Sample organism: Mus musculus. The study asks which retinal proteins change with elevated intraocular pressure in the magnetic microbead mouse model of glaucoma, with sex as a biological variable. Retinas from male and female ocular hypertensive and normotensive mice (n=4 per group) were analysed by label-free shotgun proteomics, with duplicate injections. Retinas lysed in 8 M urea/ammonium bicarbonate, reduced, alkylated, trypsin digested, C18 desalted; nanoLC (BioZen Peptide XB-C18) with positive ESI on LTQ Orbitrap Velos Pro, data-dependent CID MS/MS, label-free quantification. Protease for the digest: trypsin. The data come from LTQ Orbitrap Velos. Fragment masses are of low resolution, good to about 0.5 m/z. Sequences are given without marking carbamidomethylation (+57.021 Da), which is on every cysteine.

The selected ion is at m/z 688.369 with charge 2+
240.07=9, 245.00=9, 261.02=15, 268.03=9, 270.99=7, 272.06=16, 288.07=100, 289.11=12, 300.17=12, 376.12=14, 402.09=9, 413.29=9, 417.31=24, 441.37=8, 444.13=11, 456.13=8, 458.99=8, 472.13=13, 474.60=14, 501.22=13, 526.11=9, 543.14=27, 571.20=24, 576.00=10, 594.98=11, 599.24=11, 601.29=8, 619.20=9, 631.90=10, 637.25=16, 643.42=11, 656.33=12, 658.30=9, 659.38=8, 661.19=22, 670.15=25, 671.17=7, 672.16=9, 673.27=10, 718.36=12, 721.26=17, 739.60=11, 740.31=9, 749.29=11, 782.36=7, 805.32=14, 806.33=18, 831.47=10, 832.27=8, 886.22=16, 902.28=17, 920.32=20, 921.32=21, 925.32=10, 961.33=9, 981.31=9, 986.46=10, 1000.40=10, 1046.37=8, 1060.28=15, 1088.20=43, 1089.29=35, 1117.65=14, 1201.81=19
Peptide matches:
1) DALRDFLQELR (almost certain, 99%)
Modified residues: none | Elemental formula: C60H98N18O19 | Calculated mass: 1374.7256 Da | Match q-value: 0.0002 | Taxon: Mus musculus | Neutral mass: 1374.723 Da
Fragment matches:
- 270.99: y2-NH3
- 272.06: a3
- 288.07: y2
- 300.17: b3
- 456.13: b4
- 543.14: a5
- 571.20: b5
- 658.30: y5
- 718.36: b6
- 805.32: y6
- 920.32: y7